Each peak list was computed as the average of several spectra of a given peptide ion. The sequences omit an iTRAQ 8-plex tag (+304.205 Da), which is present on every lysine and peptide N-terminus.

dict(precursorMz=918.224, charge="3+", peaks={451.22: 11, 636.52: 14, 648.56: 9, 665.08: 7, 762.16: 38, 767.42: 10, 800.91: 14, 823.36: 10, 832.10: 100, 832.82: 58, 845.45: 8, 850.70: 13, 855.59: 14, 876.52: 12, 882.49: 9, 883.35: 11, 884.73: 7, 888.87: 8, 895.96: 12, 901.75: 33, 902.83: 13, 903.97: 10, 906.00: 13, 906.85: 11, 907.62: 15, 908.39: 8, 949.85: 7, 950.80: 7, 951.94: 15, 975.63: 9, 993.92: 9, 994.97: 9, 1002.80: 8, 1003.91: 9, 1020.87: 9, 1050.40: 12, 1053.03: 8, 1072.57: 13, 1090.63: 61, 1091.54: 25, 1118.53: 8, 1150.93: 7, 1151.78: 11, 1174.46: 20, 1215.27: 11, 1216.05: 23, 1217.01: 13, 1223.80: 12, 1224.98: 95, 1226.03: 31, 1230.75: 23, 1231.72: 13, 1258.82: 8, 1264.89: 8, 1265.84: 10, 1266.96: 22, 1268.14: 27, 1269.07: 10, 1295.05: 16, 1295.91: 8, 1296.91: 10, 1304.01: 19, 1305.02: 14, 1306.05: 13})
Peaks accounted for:
451.22,y1
636.52,y3
850.70,y5
1230.75,y9
832.10,y10 2+
1003.91,y13 2+
1053.03,y14 2+
1174.46,y16 2+
648.56,b3
876.52,b5
975.63,b6
1090.63,b7
762.16,b8 2+
895.96,b11 2+
1002.80,b13 2+
1151.78,b16 2+
1072.57,b7-H2O
1050.40,b14-H2O 2+
1091.54,b7 isotope
1231.72,y9 isotope
Likeliest peptide: TIEVEVDKPLGLTLGQK, probability 0.99
Mods: only the fixed ones | Monoisotopic mass: 2751.6514 Da | Bonds covered: 12 of 16 | Residues whose order the peaks leave open: I2-E3, P9-G11, G15-Q16

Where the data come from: Sample source (organism): Arabidopsis thaliana. Fragmentation was done with CID. Low-resolution MS/MS; allow 0.5 m/z on fragment masses.